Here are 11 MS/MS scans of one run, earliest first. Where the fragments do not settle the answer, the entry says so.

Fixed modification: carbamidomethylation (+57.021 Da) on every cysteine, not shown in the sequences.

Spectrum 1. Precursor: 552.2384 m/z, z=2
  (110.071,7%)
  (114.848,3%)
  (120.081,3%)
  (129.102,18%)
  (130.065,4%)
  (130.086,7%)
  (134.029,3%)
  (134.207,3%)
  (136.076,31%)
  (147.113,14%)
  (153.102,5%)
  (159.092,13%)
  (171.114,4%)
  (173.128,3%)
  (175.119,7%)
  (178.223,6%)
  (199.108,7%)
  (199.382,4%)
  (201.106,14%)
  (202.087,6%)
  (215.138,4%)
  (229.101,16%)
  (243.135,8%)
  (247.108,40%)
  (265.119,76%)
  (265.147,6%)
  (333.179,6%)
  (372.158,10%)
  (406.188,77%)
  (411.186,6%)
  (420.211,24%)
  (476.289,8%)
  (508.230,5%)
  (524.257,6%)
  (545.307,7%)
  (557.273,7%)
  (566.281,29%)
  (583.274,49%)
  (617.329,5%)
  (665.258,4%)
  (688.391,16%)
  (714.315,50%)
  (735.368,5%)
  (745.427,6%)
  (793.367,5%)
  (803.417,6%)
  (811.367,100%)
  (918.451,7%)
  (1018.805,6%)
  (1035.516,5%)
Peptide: EYPMYSGEK (99%)
Elemental formula: C49H70N10O17S
Calculated mass: 1102.4641 Da
Taxon: Homo sapiens
Identified fragments:
  (110.071,7%) ?
  (114.848,3%) ?
  (120.081,3%) ?
  (129.102,18%) y1-H2O+
  (130.065,4%) ?
  (130.086,7%) y1-NH3+
  (134.029,3%) ?
  (134.207,3%) ?
  (136.076,31%) immonium Y
  (147.113,14%) y1+
  (153.102,5%) ?
  (159.092,13%) ?
  (171.114,4%) ?
  (173.128,3%) ?
  (175.119,7%) ?
  (178.223,6%) ?
  (199.108,7%) ?
  (199.382,4%) ?
  (201.106,14%) internal-PM-CO
  (202.087,6%) ?
  (215.138,4%) ?
  (229.101,16%) internal-PM
  (243.135,8%) ?
  (247.108,40%) ?
  (265.119,76%) a2+
  (265.147,6%) ?
  (333.179,6%) y3+
  (372.158,10%) b3-H2O+
  (406.188,77%) y7++
  (411.186,6%) ?
  (420.211,24%) y4+
  (476.289,8%) ?
  (508.230,5%) ?
  (524.257,6%) ?
  (545.307,7%) ?
  (557.273,7%) ?
  (566.281,29%) ?
  (583.274,49%) y5+
  (617.329,5%) ?
  (665.258,4%) internal-PMYSGE
  (688.391,16%) ?
  (714.315,50%) y6+
  (735.368,5%) ?
  (745.427,6%) ?
  (793.367,5%) ?
  (803.417,6%) ?
  (811.367,100%) y7+
  (918.451,7%) ?
  (1018.805,6%) ?
  (1035.516,5%) ?

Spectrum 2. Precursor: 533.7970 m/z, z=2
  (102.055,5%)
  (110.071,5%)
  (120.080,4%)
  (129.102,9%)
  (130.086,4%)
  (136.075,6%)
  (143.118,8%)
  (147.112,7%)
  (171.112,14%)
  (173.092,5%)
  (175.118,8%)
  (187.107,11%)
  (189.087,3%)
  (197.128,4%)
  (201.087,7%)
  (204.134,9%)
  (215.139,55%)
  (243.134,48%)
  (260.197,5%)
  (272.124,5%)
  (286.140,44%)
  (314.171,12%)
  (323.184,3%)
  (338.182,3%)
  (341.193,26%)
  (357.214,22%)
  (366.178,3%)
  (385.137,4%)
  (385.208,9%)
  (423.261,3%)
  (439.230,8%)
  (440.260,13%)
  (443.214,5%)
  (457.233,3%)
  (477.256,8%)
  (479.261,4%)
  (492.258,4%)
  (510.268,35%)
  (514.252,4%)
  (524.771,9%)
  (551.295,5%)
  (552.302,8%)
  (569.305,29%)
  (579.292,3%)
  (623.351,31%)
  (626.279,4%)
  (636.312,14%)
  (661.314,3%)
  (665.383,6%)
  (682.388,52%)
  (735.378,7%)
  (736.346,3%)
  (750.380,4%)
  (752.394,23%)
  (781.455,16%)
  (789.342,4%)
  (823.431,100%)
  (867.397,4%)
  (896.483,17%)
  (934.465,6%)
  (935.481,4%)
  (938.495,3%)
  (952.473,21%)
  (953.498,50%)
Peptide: TSPVTLSPHK (70%); else TSPVLTSPHK (20%)
The order of two neighbouring residues is in doubt.
Identified fragments (top candidate):
  (102.055,5%) ?
  (110.071,5%) immonium H
  (120.080,4%) ?
  (129.102,9%) y1-H2O+
  (130.086,4%) y1-NH3+
  (136.075,6%) ?
  (143.118,8%) ?
  (147.112,7%) y1+
  (171.112,14%) ?
  (173.092,5%) ?
  (175.118,8%) ?
  (187.107,11%) ?
  (189.087,3%) b2+
  (197.128,4%) ?
  (201.087,7%) ?
  (204.134,9%) ?
  (215.139,55%) ?
  (243.134,48%) ?
  (260.197,5%) ?
  (272.124,5%) ?
  (286.140,44%) b3+
  (314.171,12%) ?
  (323.184,3%) ?
  (338.182,3%) ?
  (341.193,26%) ?
  (357.214,22%) ?
  (366.178,3%) ?
  (385.137,4%) ?
  (385.208,9%) b4+
  (423.261,3%) ?
  (439.230,8%) ?
  (440.260,13%) ?
  (443.214,5%) ?
  (457.233,3%) ?
  (477.256,8%) ?
  (479.261,4%) ?
  (492.258,4%) ?
  (510.268,35%) ?
  (514.252,4%) ?
  (524.771,9%) ?
  (551.295,5%) ?
  (552.302,8%) ?
  (569.305,29%) ?
  (579.292,3%) ?
  (623.351,31%) ?
  (626.279,4%) ?
  (636.312,14%) ?
  (661.314,3%) ?
  (665.383,6%) ?
  (682.388,52%) y6+
  (735.378,7%) ?
  (736.346,3%) ?
  (750.380,4%) ?
  (752.394,23%) ?
  (781.455,16%) y7+
  (789.342,4%) ?
  (823.431,100%) ?
  (867.397,4%) ?
  (896.483,17%) ?
  (934.465,6%) ?
  (935.481,4%) ?
  (938.495,3%) ?
  (952.473,21%) ?
  (953.498,50%) ?
Likely also present: IDKTDYMVGSYGPR (3+, m/z 534.59): 175.118 is y1+; 357.214 is b3+; 492.258 is y4+; 579.292 is y5+; 636.312 is y6+; 735.378 is y7+; 736.346 is b6+; 867.397 is b7+

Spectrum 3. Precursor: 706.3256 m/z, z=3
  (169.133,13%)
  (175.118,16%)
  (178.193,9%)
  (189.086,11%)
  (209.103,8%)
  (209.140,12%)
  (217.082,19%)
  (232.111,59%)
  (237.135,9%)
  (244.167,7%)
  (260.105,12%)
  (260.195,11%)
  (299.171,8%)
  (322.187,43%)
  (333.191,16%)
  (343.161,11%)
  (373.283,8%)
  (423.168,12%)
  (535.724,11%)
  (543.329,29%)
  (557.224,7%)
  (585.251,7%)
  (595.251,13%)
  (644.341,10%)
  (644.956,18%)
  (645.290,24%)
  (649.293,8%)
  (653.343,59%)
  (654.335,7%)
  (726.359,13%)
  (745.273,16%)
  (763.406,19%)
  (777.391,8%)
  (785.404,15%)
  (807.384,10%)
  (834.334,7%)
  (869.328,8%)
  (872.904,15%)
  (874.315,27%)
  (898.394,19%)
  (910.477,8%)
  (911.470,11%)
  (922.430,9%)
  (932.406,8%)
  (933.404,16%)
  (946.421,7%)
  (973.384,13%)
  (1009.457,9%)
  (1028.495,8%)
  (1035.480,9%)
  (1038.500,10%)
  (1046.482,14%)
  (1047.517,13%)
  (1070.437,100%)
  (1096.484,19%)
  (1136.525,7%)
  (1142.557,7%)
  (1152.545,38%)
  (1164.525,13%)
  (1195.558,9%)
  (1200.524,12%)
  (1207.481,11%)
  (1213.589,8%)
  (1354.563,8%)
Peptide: LAHVENVFHPVECSYCR (99%)
Elemental formula: C92H137N27O27S2
Calculated mass: 2115.9619 Da
Taxon: Homo sapiens
Identified fragments:
  (169.133,13%) ?
  (175.118,16%) y1+
  (178.193,9%) ?
  (189.086,11%) ?
  (209.103,8%) ?
  (209.140,12%) ?
  (217.082,19%) ?
  (232.111,59%) ?
  (237.135,9%) ?
  (244.167,7%) ?
  (260.105,12%) ?
  (260.195,11%) ?
  (299.171,8%) ?
  (322.187,43%) b3+
  (333.191,16%) ?
  (343.161,11%) internal-VEN
  (373.283,8%) ?
  (423.168,12%) ?
  (535.724,11%) y8++
  (543.329,29%) ?
  (557.224,7%) ?
  (585.251,7%) ?
  (595.251,13%) y9-H2O++
  (644.341,10%) ?
  (644.956,18%) y15+++
  (645.290,24%) y15+++ M+1
  (649.293,8%) ?
  (653.343,59%) ?
  (654.335,7%) ?
  (726.359,13%) ?
  (745.273,16%) y5+
  (763.406,19%) b7+
  (777.391,8%) ?
  (785.404,15%) ?
  (807.384,10%) ?
  (834.334,7%) ?
  (869.328,8%) ?
  (872.904,15%) ?
  (874.315,27%) y6+
  (898.394,19%) y14++
  (910.477,8%) b8+
  (911.470,11%) ?
  (922.430,9%) ?
  (932.406,8%) ?
  (933.404,16%) ?
  (946.421,7%) ?
  (973.384,13%) y7+
  (1009.457,9%) ?
  (1028.495,8%) ?
  (1035.480,9%) ?
  (1038.500,10%) ?
  (1046.482,14%) ?
  (1047.517,13%) ?
  (1070.437,100%) y8+
  (1096.484,19%) ?
  (1136.525,7%) ?
  (1142.557,7%) ?
  (1152.545,38%) ?
  (1164.525,13%) ?
  (1195.558,9%) ?
  (1200.524,12%) ?
  (1207.481,11%) ?
  (1213.589,8%) ?
  (1354.563,8%) y10+

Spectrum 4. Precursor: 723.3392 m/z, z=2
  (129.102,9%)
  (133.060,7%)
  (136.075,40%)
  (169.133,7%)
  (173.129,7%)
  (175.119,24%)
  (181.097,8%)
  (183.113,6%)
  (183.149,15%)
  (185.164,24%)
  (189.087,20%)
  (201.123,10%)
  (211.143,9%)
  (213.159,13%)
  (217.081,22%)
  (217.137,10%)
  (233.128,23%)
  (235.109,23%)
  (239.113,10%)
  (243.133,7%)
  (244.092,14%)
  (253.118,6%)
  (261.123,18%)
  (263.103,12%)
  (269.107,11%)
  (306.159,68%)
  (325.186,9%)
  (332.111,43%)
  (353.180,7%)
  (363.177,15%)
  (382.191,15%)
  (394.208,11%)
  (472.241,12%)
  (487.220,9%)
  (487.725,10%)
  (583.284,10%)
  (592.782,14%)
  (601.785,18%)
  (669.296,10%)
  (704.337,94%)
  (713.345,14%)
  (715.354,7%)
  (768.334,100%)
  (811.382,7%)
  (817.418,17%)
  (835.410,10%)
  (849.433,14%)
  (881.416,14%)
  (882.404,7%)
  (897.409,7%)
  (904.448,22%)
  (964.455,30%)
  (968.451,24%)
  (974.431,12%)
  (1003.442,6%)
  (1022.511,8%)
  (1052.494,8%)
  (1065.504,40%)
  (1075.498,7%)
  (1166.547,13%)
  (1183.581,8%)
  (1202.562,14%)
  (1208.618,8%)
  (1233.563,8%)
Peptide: FSSELGM[+15.9949]IFNER (90%)
Elemental formula: C63H96N16O21S
Calculated mass: 1444.6657 Da
Taxon: Homo sapiens
Identified fragments:
  (129.102,9%) ?
  (133.060,7%) ?
  (136.075,40%) ?
  (169.133,7%) ?
  (173.129,7%) ?
  (175.119,24%) y1+
  (181.097,8%) ?
  (183.113,6%) ?
  (183.149,15%) ?
  (185.164,24%) ?
  (189.087,20%) ?
  (201.123,10%) ?
  (211.143,9%) ?
  (213.159,13%) ?
  (217.081,22%) ?
  (217.137,10%) ?
  (233.128,23%) ?
  (235.109,23%) b2+
  (239.113,10%) ?
  (243.133,7%) ?
  (244.092,14%) ?
  (253.118,6%) ?
  (261.123,18%) ?
  (263.103,12%) ?
  (269.107,11%) ?
  (306.159,68%) ?
  (325.186,9%) ?
  (332.111,43%) ?
  (353.180,7%) ?
  (363.177,15%) ?
  (382.191,15%) ?
  (394.208,11%) ?
  (472.241,12%) ?
  (487.220,9%) ?
  (487.725,10%) ?
  (583.284,10%) ?
  (592.782,14%) ?
  (601.785,18%) ?
  (669.296,10%) ?
  (704.337,94%) ?
  (713.345,14%) ?
  (715.354,7%) ?
  (768.334,100%) b7+
  (811.382,7%) ?
  (817.418,17%) b8-CH4SO+
  (835.410,10%) ?
  (849.433,14%) ?
  (881.416,14%) b8+
  (882.404,7%) y7+
  (897.409,7%) ?
  (904.448,22%) ?
  (964.455,30%) ?
  (968.451,24%) ?
  (974.431,12%) ?
  (1003.442,6%) ?
  (1022.511,8%) ?
  (1052.494,8%) ?
  (1065.504,40%) ?
  (1075.498,7%) ?
  (1166.547,13%) ?
  (1183.581,8%) ?
  (1202.562,14%) ?
  (1208.618,8%) ?
  (1233.563,8%) ?

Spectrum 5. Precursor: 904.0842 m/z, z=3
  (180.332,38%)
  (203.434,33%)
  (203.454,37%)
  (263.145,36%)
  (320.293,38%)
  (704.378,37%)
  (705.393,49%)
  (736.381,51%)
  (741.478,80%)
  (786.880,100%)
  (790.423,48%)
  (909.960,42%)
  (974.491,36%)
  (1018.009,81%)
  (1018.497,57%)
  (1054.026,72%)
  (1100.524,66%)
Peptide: SSEDDAASESFLPSEGASSDPVTLRR (60%); else anything else (40%)
Identified fragments:
  (180.332,38%) ?
  (203.434,33%) ?
  (203.454,37%) ?
  (263.145,36%) ?
  (320.293,38%) ?
  (704.378,37%) ?
  (705.393,49%) ?
  (736.381,51%) y14++
  (741.478,80%) y6+
  (786.880,100%) ?
  (790.423,48%) ?
  (909.960,42%) y17++
  (974.491,36%) y18++
  (1018.009,81%) y19++
  (1018.497,57%) ?
  (1054.026,72%) ?
  (1100.524,66%) ?

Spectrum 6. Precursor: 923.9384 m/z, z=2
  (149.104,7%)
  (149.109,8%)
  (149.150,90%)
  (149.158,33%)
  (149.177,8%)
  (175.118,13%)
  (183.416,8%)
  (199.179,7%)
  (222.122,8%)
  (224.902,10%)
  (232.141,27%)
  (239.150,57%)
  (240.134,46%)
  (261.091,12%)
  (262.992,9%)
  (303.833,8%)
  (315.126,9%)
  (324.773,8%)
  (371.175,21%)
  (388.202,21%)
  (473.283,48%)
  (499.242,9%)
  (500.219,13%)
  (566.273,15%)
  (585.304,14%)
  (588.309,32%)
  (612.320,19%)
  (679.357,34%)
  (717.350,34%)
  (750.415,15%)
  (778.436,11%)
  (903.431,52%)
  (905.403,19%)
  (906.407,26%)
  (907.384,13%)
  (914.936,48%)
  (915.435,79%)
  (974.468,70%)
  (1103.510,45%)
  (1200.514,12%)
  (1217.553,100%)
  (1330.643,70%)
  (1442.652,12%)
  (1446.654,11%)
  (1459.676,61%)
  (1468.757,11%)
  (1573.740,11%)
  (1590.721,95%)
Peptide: QKMELNEAWEDLQGR (99%)
Elemental formula: C78H123N23O27S
Calculated mass: 1845.8679 Da
Taxon: Homo sapiens
Identified fragments:
  (149.104,7%) ?
  (149.109,8%) ?
  (149.150,90%) ?
  (149.158,33%) ?
  (149.177,8%) ?
  (175.118,13%) y1+
  (183.416,8%) ?
  (199.179,7%) ?
  (222.122,8%) ?
  (224.902,10%) ?
  (232.141,27%) y2+
  (239.150,57%) b2-H2O+
  (240.134,46%) b2-NH3+
  (261.091,12%) internal-ME
  (262.992,9%) ?
  (303.833,8%) ?
  (315.126,9%) ?
  (324.773,8%) ?
  (371.175,21%) b3-NH3+
  (388.202,21%) b3+
  (473.283,48%) y4+
  (499.242,9%) ?
  (500.219,13%) b4-NH3+
  (566.273,15%) ?
  (585.304,14%) ?
  (588.309,32%) y5+
  (612.320,19%) b5-H2O+
  (679.357,34%) ?
  (717.350,34%) y6+
  (750.415,15%) ?
  (778.436,11%) ?
  (903.431,52%) y7+
  (905.403,19%) ?
  (906.407,26%) ?
  (907.384,13%) ?
  (914.936,48%) precursor-H2O++
  (915.435,79%) precursor-NH3++
  (974.468,70%) y8+
  (1103.510,45%) y9+
  (1200.514,12%) ?
  (1217.553,100%) y10+
  (1330.643,70%) y11+
  (1442.652,12%) y12-NH3+
  (1446.654,11%) ?
  (1459.676,61%) y12+
  (1468.757,11%) ?
  (1573.740,11%) ?
  (1590.721,95%) y13+

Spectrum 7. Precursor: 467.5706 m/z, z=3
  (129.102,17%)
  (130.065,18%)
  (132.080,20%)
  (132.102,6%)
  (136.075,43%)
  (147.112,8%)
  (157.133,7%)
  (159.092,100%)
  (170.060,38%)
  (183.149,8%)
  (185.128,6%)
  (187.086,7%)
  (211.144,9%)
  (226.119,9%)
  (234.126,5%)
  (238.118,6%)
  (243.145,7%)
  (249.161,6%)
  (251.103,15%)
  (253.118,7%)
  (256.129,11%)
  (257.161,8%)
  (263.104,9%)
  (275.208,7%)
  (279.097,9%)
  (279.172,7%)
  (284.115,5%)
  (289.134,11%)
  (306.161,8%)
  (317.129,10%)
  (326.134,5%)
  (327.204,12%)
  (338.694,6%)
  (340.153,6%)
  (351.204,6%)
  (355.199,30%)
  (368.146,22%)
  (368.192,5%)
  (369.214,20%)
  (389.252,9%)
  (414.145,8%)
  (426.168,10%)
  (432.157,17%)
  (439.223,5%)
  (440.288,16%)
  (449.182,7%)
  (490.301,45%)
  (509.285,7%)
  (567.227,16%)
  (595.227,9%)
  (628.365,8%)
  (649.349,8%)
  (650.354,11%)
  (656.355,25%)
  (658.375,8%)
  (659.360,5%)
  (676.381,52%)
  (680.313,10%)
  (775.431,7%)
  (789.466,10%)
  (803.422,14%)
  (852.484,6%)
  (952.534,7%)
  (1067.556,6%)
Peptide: WFDYLWTNKK (99%)
Elemental formula: C70H93N15O16
Calculated mass: 1399.6925 Da
Identified fragments:
  (129.102,17%) y1-H2O+
  (130.065,18%) ?
  (132.080,20%) ?
  (132.102,6%) ?
  (136.075,43%) immonium Y
  (147.112,8%) y1+
  (157.133,7%) ?
  (159.092,100%) immonium W
  (170.060,38%) ?
  (183.149,8%) ?
  (185.128,6%) ?
  (187.086,7%) ?
  (211.144,9%) ?
  (226.119,9%) ?
  (234.126,5%) ?
  (238.118,6%) ?
  (243.145,7%) ?
  (249.161,6%) ?
  (251.103,15%) ?
  (253.118,7%) ?
  (256.129,11%) ?
  (257.161,8%) ?
  (263.104,9%) ?
  (275.208,7%) y2+
  (279.097,9%) ?
  (279.172,7%) ?
  (284.115,5%) ?
  (289.134,11%) ?
  (306.161,8%) a2+
  (317.129,10%) ?
  (326.134,5%) ?
  (327.204,12%) ?
  (338.694,6%) y5++
  (340.153,6%) ?
  (351.204,6%) ?
  (355.199,30%) ?
  (368.146,22%) ?
  (368.192,5%) ?
  (369.214,20%) ?
  (389.252,9%) y3+
  (414.145,8%) ?
  (426.168,10%) internal-FDY
  (432.157,17%) ?
  (439.223,5%) ?
  (440.288,16%) ?
  (449.182,7%) b3+
  (490.301,45%) y4+
  (509.285,7%) ?
  (567.227,16%) ?
  (595.227,9%) ?
  (628.365,8%) ?
  (649.349,8%) ?
  (650.354,11%) ?
  (656.355,25%) ?
  (658.375,8%) y5-H2O+
  (659.360,5%) y5-NH3+
  (676.381,52%) y5+
  (680.313,10%) ?
  (775.431,7%) ?
  (789.466,10%) y6+
  (803.422,14%) ?
  (852.484,6%) ?
  (952.534,7%) y7+
  (1067.556,6%) y8+

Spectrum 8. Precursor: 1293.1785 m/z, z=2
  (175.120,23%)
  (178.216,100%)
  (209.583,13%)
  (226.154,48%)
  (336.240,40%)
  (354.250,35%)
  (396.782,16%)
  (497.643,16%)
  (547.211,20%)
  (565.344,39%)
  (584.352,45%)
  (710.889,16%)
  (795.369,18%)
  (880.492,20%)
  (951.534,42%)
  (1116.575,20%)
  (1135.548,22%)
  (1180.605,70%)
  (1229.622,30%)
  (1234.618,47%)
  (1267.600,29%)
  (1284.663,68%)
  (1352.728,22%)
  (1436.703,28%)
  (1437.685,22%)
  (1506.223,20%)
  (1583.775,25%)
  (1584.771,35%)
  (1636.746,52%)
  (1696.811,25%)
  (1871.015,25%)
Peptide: KPKPNPNLLFSDVYQEMPAQLR (80%); else PKKPNPNLLFSDVYQEMPAQLR (10%)
The order of two neighbouring residues is in doubt.
Identified fragments (top candidate):
  (175.120,23%) y1+
  (178.216,100%) ?
  (209.583,13%) ?
  (226.154,48%) b2+
  (336.240,40%) b3-H2O+
  (354.250,35%) b3+
  (396.782,16%) ?
  (497.643,16%) ?
  (547.211,20%) ?
  (565.344,39%) b5+
  (584.352,45%) y5+
  (710.889,16%) ?
  (795.369,18%) ?
  (880.492,20%) ?
  (951.534,42%) ?
  (1116.575,20%) y19++
  (1135.548,22%) y9+
  (1180.605,70%) y20++
  (1229.622,30%) ?
  (1234.618,47%) y10+
  (1267.600,29%) ?
  (1284.663,68%) precursor-NH3++
  (1352.728,22%) ?
  (1436.703,28%) y12+
  (1437.685,22%) ?
  (1506.223,20%) ?
  (1583.775,25%) y13+
  (1584.771,35%) y13+ M+1
  (1636.746,52%) ?
  (1696.811,25%) y14+
  (1871.015,25%) ?

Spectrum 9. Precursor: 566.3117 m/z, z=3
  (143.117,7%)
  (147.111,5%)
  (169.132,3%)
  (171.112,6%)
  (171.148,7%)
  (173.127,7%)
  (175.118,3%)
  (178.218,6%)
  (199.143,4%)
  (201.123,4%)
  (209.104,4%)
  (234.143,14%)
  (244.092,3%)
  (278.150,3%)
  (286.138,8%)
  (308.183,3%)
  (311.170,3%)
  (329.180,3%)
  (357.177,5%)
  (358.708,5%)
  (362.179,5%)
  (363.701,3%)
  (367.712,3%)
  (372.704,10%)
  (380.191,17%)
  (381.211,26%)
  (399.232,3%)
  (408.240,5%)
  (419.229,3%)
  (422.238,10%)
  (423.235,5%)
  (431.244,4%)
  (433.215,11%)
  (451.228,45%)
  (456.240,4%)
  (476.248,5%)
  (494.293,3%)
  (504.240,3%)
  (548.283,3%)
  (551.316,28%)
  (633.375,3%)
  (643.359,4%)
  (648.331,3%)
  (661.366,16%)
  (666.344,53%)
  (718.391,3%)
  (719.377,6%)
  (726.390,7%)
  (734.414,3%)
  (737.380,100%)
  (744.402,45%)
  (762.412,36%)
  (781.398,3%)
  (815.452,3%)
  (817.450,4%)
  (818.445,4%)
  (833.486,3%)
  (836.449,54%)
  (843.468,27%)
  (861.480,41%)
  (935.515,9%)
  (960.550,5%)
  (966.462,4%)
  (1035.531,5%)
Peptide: ELHAPLTVVADGLFSK (99%)
Elemental formula: C78H125N19O23
Calculated mass: 1695.9196 Da
Taxon: Homo sapiens
Identified fragments:
  (143.117,7%) internal-VA-CO
  (147.111,5%) y1+
  (169.132,3%) ?
  (171.112,6%) internal-VA
  (171.148,7%) internal-VV-CO
  (173.127,7%) internal-TV-CO
  (175.118,3%) ?
  (178.218,6%) ?
  (199.143,4%) internal-VV
  (201.123,4%) internal-TV
  (209.104,4%) internal-HA
  (234.143,14%) y2+
  (244.092,3%) internal-ADG
  (278.150,3%) ?
  (286.138,8%) internal-VAD
  (308.183,3%) ?
  (311.170,3%) ?
  (329.180,3%) ?
  (357.177,5%) internal-ADGL
  (358.708,5%) ?
  (362.179,5%) b3-H2O+
  (363.701,3%) ?
  (367.712,3%) ?
  (372.704,10%) b7-H2O++
  (380.191,17%) b3+
  (381.211,26%) y3+
  (399.232,3%) ?
  (408.240,5%) ?
  (419.229,3%) ?
  (422.238,10%) b8-H2O++
  (423.235,5%) a4+
  (431.244,4%) b8++
  (433.215,11%) b4-H2O+
  (451.228,45%) b4+
  (456.240,4%) ?
  (476.248,5%) ?
  (494.293,3%) y4+
  (504.240,3%) ?
  (548.283,3%) b5+
  (551.316,28%) y5+
  (633.375,3%) ?
  (643.359,4%) b6-H2O+
  (648.331,3%) y6-H2O+
  (661.366,16%) b6+
  (666.344,53%) y6+
  (718.391,3%) ?
  (719.377,6%) y7-H2O+
  (726.390,7%) ?
  (734.414,3%) a7+
  (737.380,100%) y7+
  (744.402,45%) b7-H2O+
  (762.412,36%) b7+
  (781.398,3%) ?
  (815.452,3%) ?
  (817.450,4%) ?
  (818.445,4%) y8-H2O+
  (833.486,3%) a8+
  (836.449,54%) y8+
  (843.468,27%) b8-H2O+
  (861.480,41%) b8+
  (935.515,9%) y9+
  (960.550,5%) b9+
  (966.462,4%) ?
  (1035.531,5%) ?

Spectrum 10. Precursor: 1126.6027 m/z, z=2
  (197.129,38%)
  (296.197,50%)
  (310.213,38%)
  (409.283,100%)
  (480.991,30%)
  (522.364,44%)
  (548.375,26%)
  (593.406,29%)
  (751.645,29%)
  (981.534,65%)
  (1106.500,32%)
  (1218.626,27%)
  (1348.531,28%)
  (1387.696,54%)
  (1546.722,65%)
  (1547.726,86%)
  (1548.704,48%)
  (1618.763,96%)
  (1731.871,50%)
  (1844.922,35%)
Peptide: IPVVLLACGSFNPITNMHLR (90%)
Elemental formula: C101H166N28O26S2
Calculated mass: 2251.1969 Da
Taxon: Homo sapiens
Identified fragments:
  (197.129,38%) ?
  (296.197,50%) internal-PVV
  (310.213,38%) b3+
  (409.283,100%) b4+
  (480.991,30%) ?
  (522.364,44%) b5+
  (548.375,26%) ?
  (593.406,29%) internal-PVVLLA
  (751.645,29%) ?
  (981.534,65%) y8+
  (1106.500,32%) ?
  (1218.626,27%) ?
  (1348.531,28%) ?
  (1387.696,54%) ?
  (1546.722,65%) y13+
  (1547.726,86%) y13+ M+1
  (1548.704,48%) ?
  (1618.763,96%) ?
  (1731.871,50%) ?
  (1844.922,35%) ?

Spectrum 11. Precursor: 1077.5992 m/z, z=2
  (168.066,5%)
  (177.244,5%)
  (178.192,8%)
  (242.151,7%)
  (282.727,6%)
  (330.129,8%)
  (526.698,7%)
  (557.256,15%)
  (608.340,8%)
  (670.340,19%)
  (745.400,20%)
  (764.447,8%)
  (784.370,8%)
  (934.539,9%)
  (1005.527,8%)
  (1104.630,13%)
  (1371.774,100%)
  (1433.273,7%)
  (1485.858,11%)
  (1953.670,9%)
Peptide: LLDGEAALPAVVFLHGLFGSK (90%)
Elemental formula: C102H160N24O27
Calculated mass: 2153.1885 Da
Taxon: Homo sapiens
Identified fragments:
  (168.066,5%) ?
  (177.244,5%) ?
  (178.192,8%) ?
  (242.151,7%) ?
  (282.727,6%) ?
  (330.129,8%) ?
  (526.698,7%) ?
  (557.256,15%) ?
  (608.340,8%) y6+
  (670.340,19%) b7+
  (745.400,20%) y7+
  (764.447,8%) ?
  (784.370,8%) ?
  (934.539,9%) ?
  (1005.527,8%) ?
  (1104.630,13%) y10+
  (1371.774,100%) y13+
  (1433.273,7%) ?
  (1485.858,11%) ?
  (1953.670,9%) ?

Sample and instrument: Sample from Homo sapiens. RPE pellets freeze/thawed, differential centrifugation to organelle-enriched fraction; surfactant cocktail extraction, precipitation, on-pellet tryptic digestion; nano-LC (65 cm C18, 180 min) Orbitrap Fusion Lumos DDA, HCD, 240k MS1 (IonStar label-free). Conditions of this sample: material: retinal pigment epithelium, organelle-enriched fraction; clinical group: early AMD (Minnesota Grading System stage 2). Proteins were subjected to digestion with trypsin. Mass spectrometer: Orbitrap Fusion Lumos.